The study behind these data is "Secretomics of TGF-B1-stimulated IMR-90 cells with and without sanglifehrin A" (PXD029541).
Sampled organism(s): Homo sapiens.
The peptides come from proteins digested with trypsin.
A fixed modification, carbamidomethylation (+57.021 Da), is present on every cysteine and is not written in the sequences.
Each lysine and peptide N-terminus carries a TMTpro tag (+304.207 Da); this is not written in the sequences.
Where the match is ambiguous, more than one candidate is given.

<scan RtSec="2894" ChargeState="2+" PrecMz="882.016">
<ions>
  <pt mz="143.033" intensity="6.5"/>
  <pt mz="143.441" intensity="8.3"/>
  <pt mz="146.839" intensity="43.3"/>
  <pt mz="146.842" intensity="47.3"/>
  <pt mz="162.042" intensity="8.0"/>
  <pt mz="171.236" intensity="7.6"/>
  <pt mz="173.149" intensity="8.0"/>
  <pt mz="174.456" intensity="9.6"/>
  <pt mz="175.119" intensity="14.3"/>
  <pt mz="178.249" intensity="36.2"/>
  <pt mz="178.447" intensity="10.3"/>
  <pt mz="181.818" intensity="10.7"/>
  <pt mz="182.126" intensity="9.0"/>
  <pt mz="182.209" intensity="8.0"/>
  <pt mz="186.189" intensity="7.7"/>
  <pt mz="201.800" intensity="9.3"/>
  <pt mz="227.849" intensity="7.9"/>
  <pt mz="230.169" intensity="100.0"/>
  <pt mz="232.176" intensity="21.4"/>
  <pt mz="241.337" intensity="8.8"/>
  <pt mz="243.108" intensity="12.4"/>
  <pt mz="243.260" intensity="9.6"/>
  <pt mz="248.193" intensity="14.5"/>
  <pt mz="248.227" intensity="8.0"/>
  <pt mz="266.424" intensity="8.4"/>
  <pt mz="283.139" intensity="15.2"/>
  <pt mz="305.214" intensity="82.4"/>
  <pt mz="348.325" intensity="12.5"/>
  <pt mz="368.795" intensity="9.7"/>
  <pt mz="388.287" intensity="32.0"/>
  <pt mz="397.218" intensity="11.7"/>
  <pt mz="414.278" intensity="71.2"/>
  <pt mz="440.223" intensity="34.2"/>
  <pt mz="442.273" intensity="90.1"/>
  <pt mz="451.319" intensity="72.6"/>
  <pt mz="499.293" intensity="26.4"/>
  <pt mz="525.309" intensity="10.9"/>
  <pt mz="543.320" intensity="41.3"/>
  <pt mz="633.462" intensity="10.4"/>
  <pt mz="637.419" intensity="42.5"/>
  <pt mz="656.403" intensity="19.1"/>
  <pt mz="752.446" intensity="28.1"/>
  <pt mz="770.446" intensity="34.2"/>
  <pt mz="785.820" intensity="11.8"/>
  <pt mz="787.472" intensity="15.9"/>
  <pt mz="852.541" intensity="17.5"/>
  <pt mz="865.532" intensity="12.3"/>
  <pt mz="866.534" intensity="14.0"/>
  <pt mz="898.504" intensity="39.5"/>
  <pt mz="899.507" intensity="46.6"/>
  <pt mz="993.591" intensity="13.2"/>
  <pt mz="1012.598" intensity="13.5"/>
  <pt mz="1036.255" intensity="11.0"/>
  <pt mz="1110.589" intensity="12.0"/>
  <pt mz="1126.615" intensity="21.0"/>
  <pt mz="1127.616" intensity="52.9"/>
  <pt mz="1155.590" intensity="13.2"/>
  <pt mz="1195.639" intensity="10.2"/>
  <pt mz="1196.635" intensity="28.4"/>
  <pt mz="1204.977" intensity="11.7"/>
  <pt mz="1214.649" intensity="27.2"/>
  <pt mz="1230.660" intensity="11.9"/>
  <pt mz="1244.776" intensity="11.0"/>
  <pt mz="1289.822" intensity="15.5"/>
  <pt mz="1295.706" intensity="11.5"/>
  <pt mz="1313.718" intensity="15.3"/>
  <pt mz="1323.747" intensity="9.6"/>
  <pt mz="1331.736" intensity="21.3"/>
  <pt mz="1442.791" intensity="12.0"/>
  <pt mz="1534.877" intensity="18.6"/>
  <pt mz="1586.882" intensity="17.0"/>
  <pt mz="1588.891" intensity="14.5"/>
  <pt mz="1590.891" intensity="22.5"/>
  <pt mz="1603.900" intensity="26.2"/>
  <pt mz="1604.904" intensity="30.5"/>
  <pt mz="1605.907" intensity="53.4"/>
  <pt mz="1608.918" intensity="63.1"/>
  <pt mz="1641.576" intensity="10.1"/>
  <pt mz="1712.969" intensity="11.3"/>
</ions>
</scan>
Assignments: 451.32 (y1 +K) | 637.42 (y3 +SV) | 752.45 (y4 +D) | 865.53 (y5 +I) | 993.59 (y6 +Q) | 442.27 (b1 +H) | 543.32 (b2 +T) | 656.40 (b3 +L) | 770.45 (b4 +N) | 898.50 (b5 +Q) | 1126.62 (b7 +ID) | 525.31 (b2-H2O) | 1195.64 (b8-H2O) | 414.28 (a1) | 305.21 (whole tag)
Suggested sequence: HTLNQIDSVK
How sure: almost certain
Modifications: only the fixed ones | Chemical formula: C65[13C]14H133N17[15N]4O23 | Calculated monoisotopic mass: 1762.0234 Da | Backbone bonds with an ion: 8 of 9 | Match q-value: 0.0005 | Source protein: Alpha-2-HS-glycoprotein (AHSG, P12763) | Measured neutral mass: 1762.017 Da